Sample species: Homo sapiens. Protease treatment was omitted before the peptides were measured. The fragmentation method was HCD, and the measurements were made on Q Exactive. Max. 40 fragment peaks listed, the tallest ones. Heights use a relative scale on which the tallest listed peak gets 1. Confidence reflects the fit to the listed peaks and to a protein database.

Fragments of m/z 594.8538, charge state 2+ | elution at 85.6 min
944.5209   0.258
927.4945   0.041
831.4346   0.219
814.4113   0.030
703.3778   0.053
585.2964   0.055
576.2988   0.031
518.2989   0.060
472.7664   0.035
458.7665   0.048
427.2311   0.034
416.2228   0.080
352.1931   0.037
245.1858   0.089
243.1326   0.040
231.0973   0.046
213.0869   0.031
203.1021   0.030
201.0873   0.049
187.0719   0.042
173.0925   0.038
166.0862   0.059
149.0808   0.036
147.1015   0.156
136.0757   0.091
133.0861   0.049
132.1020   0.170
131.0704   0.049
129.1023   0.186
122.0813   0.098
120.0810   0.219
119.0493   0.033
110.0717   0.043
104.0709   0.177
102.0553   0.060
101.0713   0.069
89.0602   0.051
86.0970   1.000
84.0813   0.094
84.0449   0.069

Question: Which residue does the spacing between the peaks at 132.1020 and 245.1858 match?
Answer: Delta = 113.0838; match: leucine or isoleucine (L/I) (residue mass 113.0841).

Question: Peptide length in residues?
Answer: It has 10 residues.

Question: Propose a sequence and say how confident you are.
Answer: KEFIGQQLIL
Assignment confidence: 99%

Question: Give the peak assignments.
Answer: 86.0970 (imm(L/I)), 944.5209 (b8+), 831.4346 (b7+), 120.0810 (imm(F)), 132.1020 (y1+), 84.0813 (imm(K-NH3)), 245.1858 (y2+), 416.2228 (b7++), 101.0713 (imm(Q)), 84.0449 (imm(E-H2O)), 102.0553 (imm(E)), 518.2989 (b4+), 703.3778 (b6+), 927.4945 (b8-NH3+), 352.1931 (b6++), 472.7664 (b8++), 427.2311 (int. IGQQ), 814.4113 (b7-NH3+)

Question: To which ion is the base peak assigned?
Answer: You are looking at imm(L/I) at m/z 86.0970, which corresponds to the immonium ion of leucine or isoleucine.

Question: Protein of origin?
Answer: Condensin complex subunit 3 (NCAPG, Q9BPX3), residues 398 to 407.

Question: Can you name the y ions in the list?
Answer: y1 and y2.

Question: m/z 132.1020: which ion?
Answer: You are looking at y1+ at m/z 132.1020, which corresponds to the last residue (L), charge 1+.